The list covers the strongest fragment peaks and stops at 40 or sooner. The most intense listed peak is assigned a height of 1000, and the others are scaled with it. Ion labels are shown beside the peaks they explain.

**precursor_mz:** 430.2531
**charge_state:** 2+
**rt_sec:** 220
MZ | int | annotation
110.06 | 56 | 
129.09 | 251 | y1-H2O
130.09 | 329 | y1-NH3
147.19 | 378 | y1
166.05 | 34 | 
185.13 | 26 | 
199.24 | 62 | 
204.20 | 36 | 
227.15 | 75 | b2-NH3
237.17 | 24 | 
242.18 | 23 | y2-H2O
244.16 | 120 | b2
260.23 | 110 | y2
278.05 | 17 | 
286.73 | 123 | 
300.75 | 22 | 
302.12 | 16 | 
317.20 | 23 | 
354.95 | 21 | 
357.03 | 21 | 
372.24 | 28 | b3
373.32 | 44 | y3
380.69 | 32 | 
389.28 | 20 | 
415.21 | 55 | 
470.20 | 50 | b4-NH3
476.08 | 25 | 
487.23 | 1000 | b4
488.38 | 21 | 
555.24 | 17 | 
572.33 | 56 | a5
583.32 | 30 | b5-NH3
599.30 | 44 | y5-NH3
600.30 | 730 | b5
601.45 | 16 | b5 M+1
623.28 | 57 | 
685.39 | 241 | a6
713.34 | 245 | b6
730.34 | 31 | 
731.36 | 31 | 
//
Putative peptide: SRQDLLK - almost certain
Calculated monoisotopic mass: 858.4923 Da
Error: -0.8 ppm
Explained intensity: 83%
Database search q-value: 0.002
Observed mass: 858.492 Da
Residues whose order the peaks leave open: S1-R2

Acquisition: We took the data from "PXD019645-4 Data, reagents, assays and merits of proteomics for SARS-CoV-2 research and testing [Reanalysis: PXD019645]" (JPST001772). The digest was prepared with trypsin. These spectra were measured on Orbitrap Fusion Lumos. Low-resolution MS/MS; allow 0.5 m/z on fragment masses.